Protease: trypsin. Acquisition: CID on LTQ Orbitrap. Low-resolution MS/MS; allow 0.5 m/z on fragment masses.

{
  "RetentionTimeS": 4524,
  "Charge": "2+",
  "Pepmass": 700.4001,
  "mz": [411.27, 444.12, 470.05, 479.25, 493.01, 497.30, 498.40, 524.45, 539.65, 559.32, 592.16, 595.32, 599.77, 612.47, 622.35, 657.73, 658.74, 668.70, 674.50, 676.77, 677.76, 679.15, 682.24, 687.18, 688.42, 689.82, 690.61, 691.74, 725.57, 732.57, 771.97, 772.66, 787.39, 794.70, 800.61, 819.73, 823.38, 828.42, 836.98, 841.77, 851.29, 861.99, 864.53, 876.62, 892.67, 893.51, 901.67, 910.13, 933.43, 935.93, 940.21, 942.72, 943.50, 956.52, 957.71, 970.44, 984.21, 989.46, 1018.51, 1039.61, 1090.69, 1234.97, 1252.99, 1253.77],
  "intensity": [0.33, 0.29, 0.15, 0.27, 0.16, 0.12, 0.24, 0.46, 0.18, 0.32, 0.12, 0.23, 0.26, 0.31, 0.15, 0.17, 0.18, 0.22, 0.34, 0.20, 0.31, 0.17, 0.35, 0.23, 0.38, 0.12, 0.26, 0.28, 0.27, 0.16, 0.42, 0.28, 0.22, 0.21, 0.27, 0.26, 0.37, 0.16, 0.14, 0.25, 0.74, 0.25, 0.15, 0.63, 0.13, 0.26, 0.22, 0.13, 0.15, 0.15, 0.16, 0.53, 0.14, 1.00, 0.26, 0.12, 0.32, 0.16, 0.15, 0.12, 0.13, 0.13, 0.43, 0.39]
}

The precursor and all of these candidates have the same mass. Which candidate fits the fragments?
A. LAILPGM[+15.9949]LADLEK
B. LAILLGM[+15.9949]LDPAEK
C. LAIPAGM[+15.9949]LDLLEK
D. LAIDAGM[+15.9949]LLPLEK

Pick B, LAILLGM[+15.9949]LDPAEK. Totals of matched b and y ions: 5 for A, 10 for B, 1 for C and 3 for D.

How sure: highly likely
Peaks accounted for: 956.52 is b9, 876.62 is y8, 524.45 is b5, 411.27 is b4, 559.32 is y5, 444.12 is y4, 691.74 is prec-H2O++, 957.71 is b9 isotope, 841.77 is b8, 989.46 is y9